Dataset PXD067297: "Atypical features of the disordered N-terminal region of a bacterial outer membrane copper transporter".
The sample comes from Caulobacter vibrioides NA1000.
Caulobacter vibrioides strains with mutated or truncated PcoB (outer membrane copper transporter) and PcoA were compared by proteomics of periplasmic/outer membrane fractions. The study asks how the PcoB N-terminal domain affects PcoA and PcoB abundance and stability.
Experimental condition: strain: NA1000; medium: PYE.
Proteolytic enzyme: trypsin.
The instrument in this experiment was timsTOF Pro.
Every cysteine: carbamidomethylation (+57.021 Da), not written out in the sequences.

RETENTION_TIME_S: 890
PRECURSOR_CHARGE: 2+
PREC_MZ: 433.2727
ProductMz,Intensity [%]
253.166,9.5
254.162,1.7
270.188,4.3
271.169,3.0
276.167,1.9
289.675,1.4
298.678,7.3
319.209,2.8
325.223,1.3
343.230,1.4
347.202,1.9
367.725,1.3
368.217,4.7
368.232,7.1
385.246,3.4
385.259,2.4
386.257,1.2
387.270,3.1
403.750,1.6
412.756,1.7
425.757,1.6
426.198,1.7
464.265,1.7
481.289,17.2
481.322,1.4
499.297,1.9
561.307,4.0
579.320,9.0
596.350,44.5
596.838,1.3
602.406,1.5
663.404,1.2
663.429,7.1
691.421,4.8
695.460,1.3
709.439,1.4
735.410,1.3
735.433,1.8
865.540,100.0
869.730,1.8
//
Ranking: {"LRPNPLR": "almost certain, 99%"}
PTMs: none
Calculated mass: 864.5294 Da
Matched intensity: 85%
Cleavages seen: 5 of 6
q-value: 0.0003
Precursor neutral mass: 864.531 Da
Fragment ions:
385.26  y3
499.30  y4
596.35  y5
298.68  y5(2+)
270.19  b2
481.29  b4
289.68  b5(2+)
691.42  b6
368.23  y3-17
579.32  y5-17
735.43  y6-17
368.22  y6-17(2+)
253.17  b2-17
464.27  b4-17
561.31  b5-17
663.43  a6
865.54  p
254.16  internal RP